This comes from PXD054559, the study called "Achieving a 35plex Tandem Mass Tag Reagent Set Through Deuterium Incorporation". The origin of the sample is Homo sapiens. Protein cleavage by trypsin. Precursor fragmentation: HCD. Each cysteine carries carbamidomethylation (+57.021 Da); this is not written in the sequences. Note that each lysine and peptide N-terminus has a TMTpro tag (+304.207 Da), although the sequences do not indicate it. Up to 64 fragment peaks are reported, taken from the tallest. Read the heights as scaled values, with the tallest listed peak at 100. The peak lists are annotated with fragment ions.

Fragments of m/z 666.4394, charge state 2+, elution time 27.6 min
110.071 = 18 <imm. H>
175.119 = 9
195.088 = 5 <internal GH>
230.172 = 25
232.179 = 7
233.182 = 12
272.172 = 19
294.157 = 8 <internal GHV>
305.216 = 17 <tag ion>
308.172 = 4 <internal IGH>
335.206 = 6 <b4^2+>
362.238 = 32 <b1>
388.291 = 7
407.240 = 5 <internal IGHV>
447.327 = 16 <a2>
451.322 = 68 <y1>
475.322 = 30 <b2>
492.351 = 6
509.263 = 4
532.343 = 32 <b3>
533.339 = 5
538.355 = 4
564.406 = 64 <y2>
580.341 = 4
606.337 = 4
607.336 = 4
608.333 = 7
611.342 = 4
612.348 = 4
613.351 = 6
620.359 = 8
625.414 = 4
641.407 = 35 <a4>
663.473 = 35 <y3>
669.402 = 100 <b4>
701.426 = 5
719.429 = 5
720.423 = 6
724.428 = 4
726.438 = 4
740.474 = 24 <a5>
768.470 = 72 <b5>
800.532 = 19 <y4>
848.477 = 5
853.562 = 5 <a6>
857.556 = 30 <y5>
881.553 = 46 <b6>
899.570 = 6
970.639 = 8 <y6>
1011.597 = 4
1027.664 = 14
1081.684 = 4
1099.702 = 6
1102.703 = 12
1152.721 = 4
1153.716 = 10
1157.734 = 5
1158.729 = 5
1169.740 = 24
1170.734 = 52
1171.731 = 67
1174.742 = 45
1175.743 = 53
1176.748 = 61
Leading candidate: GIGHVIK, 99%
Chemical formula: C49[13C]14H108N12[15N]4O14; Calculated mass: 1330.8582 Da; Explained intensity: 56%; Cleavages seen: 6 of 6; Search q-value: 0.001; Protein match: Regulator of nonsense transcripts 1 (UPF1, Q92900); Position in protein: 387-393; Neutral mass: 1330.864 Da; Residues whose order the peaks leave open: none